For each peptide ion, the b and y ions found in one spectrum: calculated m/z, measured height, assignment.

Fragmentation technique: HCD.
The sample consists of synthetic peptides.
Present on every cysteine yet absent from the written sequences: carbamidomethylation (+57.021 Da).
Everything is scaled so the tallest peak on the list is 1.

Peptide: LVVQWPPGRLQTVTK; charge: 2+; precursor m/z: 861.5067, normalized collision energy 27
213.160: 0.146 "b2", 248.160: 0.098 "y2", 312.228: 0.118 "b3", 440.287: 0.162 "b4", 548.827: 0.115 "y10^2+",
626.366: 0.156 "b5", 641.867: 0.129 "y11^2+", 705.896: 0.086 "y12^2+", 755.430: 0.268 "y13^2+", 999.595: 0.099 "y9",
1033.594: 0.044 "b9", 1096.647: 1.000 "y10", 1282.727: 0.212 "y11", 1410.785: 0.069 "y12", 1474.853: 0.085 "b13"

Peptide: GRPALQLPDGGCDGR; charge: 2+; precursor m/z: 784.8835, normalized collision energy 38
175.119: 0.283 "y1", 214.130: 0.258 "b2", 232.140: 1.000 "y2", 621.241: 0.834 "y6", 623.362: 0.122 "b6",
669.317: 0.039 "b13^2+", 736.446: 0.104 "b7", 833.321: 0.423 "y8", 946.405: 0.108 "y9", 948.526: 0.514 "b9",
1074.463: 0.037 "y10", 1337.627: 0.252 "b13", 1355.637: 0.198 "y13"

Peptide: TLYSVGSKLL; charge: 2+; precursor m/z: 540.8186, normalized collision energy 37
132.102: 0.125 "y1", 215.139: 1.000 "b2", 245.186: 0.093 "y2", 373.281: 0.258 "y3", 378.202: 0.073 "b3",
460.313: 0.103 "y4", 465.234: 0.043 "b4", 517.334: 0.342 "y5", 616.403: 0.213 "y6", 703.435: 0.333 "y7",
866.498: 0.269 "y8", 949.535: 0.018 "b9"

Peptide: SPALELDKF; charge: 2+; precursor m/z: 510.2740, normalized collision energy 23
166.086: 0.422 "y1", 185.092: 0.434 "b2", 256.129: 0.565 "b3", 294.181: 0.146 "y2", 369.213: 0.334 "b4",
382.713: 0.015 "y6^2+", 409.208: 0.133 "y3", 418.232: 0.122 "y7^2+", 427.735: 0.126 "b8^2+", 466.758: 1.000 "y8^2+",
498.256: 0.303 "b5", 522.292: 0.304 "y4", 611.340: 0.157 "b6", 651.335: 0.811 "y5", 726.367: 0.354 "b7",
764.419: 0.569 "y6", 835.456: 0.820 "y7", 854.462: 0.365 "b8", 932.509: 0.056 "y8"

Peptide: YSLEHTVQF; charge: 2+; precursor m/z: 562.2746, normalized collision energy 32
166.086: 1.000 "y1", 251.103: 0.194 "b2", 294.145: 0.140 "y2", 366.172: 0.081 "b6^2+", 630.288: 0.158 "b5",
631.320: 0.117 "y5", 731.336: 0.267 "b6", 830.404: 0.320 "b7", 873.446: 0.084 "y7", 958.463: 0.245 "b8",
960.479: 0.197 "y8"

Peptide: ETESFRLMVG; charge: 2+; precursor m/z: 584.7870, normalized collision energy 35
175.108: 0.536 "y2", 231.098: 0.185 "b2", 520.266: 0.040 "y9^2+", 547.271: 0.281 "b9^2+", 575.333: 0.455 "y5",
722.402: 0.477 "y6", 750.342: 0.257 "b6", 809.434: 1.000 "y7", 863.426: 0.242 "b7", 938.476: 0.798 "y8",
994.466: 0.330 "b8", 1039.524: 0.081 "y9"